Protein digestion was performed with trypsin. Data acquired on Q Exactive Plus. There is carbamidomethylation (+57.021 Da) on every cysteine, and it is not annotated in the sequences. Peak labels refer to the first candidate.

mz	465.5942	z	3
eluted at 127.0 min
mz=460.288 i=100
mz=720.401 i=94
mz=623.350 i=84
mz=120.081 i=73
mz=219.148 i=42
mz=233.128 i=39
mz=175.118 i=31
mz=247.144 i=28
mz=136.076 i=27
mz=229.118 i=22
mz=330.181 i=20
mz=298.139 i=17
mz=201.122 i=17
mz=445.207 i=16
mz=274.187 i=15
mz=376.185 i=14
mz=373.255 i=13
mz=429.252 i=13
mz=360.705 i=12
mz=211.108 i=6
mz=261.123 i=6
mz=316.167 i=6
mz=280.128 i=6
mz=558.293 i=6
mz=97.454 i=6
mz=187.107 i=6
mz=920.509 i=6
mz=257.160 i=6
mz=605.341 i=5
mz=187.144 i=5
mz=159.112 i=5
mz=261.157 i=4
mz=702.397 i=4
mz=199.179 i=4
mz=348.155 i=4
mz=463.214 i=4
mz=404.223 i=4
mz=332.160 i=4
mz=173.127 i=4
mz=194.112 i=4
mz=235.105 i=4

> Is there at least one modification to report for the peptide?
No, there is none to report.

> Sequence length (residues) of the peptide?
A total of 12 residues.

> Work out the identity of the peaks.
175.118 y1 | 274.187 y2 | 373.255 y3 | 460.288 y4 | 623.350 y5 | 720.401 y6 | 360.705 y6++ | 920.509 y8 | 247.144 b2 | 376.185 b3 | 257.160 y2-NH3 | 605.341 y5-H2O | 702.397 y6-H2O | 219.148 a2 | 159.112 internal VS-CO | 173.127 internal SL-CO | 187.107 internal VS | 201.122 internal SL | 211.108 internal VE-H2O | 229.118 internal VE | 233.128 internal PY-CO | 261.123 internal PY | 348.155 internal PYS | 120.081 immonium F | 136.076 immonium Y

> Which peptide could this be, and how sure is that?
{"FVEVSLPYSVVR": "99%"}

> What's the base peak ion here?
The peak at m/z 460.288 is the ion y4, which here means the last 4 residues (SVVR), charge 1+.